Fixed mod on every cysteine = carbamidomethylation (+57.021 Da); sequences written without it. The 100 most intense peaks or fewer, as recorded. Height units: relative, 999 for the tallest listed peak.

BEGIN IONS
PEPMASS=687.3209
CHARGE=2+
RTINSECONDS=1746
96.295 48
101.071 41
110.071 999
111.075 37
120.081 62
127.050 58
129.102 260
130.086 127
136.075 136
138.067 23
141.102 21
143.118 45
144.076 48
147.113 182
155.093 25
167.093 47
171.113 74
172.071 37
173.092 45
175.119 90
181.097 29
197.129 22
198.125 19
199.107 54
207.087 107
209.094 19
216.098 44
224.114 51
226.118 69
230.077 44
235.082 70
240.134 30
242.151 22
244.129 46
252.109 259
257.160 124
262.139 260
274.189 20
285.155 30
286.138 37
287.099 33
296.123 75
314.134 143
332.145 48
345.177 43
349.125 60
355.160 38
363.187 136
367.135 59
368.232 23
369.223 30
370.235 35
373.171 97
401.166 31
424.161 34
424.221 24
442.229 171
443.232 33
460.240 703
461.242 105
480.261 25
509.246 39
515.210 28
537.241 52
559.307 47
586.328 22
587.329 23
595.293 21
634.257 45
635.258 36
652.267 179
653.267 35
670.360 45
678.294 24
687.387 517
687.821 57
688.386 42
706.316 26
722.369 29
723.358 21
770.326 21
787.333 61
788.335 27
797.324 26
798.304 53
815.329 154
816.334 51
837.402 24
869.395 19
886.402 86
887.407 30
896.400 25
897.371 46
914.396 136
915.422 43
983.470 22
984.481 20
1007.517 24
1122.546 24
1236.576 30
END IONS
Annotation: 110.07: H immonium; 111.08: H immonium isotope; 129.10: y1-H2O; 130.09: y1-NH3; 136.08: Y immonium; 143.12: int(GL-CO); 147.11: y1; 171.11: int(GL); 181.10: int(PT-H2O); 197.13: int(VP); 199.11: int(PT); 224.11: a2; 230.08: int(ND); 235.08: b2-NH3; 244.13: y2-H2O; 252.11: b2; 262.14: y2; 286.14: int(DGL); 287.10: int(NDG); 296.12: int(PTD-H2O); 314.13: int(PTD); 345.18: y3-H2O; 349.13: b3-H2O; 363.19: y3; 367.14: b3; 401.17: int(DGLD); 424.16: b4; 442.23: y4-H2O; 443.23: y4-H2O isotope; 460.24: y4; 461.24: int(YVPT); 509.25: a5; 537.24: b5; 559.31: y5; 634.26: b6-H2O; 635.26: b6-H2O isotope; 652.27: b6; 653.27: b6 isotope; 722.37: y6; 787.33: a7; 788.34: a7 isotope; 797.32: b7-H2O; 798.30: b7-NH3; 815.33: b7; 816.33: b7 isotope; 837.40: y7; 886.40: a8; 887.41: a8 isotope; 896.40: b8-H2O; 897.37: b8-NH3; 914.40: b8; 1007.52: y9; 1122.55: y10; 1236.58: y11
Candidate sequences:
- HNDGLDYVPTDK: very strong, 99%
Modified residues: none
Formula: C59H88N16O22
Theoretical neutral mass: 1372.6259 Da
Mass error: +1.0 ppm
Matched intensity: 71%
Bonds covered: 11 of 11
Taxon: Escherichia coli

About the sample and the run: The sample analysed here came from Escherichia coli. The sample was digested using trypsin. Run on Q Exactive, fragmented with HCD.